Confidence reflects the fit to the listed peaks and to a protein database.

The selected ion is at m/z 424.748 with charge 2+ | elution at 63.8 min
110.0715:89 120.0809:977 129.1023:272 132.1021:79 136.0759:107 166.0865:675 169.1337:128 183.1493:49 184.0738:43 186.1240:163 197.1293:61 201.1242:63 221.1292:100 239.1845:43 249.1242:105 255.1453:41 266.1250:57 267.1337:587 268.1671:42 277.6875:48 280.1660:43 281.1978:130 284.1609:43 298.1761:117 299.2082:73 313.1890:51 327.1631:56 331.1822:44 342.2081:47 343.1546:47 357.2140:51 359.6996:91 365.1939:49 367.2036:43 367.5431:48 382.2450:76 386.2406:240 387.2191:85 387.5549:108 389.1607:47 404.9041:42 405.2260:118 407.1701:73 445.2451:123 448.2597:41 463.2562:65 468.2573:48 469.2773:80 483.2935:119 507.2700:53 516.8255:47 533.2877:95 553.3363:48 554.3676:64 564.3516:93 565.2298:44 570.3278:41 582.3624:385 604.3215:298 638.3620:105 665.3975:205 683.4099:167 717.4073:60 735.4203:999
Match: GKISPVTF
Confidence: confident, 99%
Lower-ranked matches: nothing close
PTMs: none
Calculated monoisotopic mass: 847.4804 Da
Bond coverage: 6 of 7
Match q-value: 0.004
From protein: Solute carrier family 35 member E2B (SLC35E2B, P0CK96)
Organism: Homo sapiens
Observed mass: 847.481 Da
Residues the ladder does not order: G1-K2
Assignments: 120.0809 -> immonium F, 166.0865 -> y1, 267.1337 -> y2, 582.3624 -> b6, 386.2406 -> b4, 665.3975 -> b7-H2O, 683.4099 -> b7, 186.1240 -> b2, 281.1978 -> b3-H2O, 169.1337 -> int PV-CO, 445.2451 -> y4-H2O, 483.2935 -> b5, 298.1761 -> int ISP, 249.1242 -> y2-H2O, 564.3516 -> b6-H2O, 299.2082 -> b3, 463.2562 -> y4, 554.3676 -> a6, 201.1242 -> int IS, 197.1293 -> int PV, 342.2081 -> b7²⁺, 284.1609 -> int SPV, 280.1660 -> int ISP-H2O

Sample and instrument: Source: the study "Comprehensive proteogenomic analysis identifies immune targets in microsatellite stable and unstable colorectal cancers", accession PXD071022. This sample is of Homo sapiens origin. Sample conditions: material: primary tumor tissue (colon); clinical group: colorectal adenocarcinoma; extract: HLA class I peptides (W6/32 immunoprecipitation). Take into account that no protease digestion was applied to these peptides. Instrument of acquisition: Orbitrap Ascend.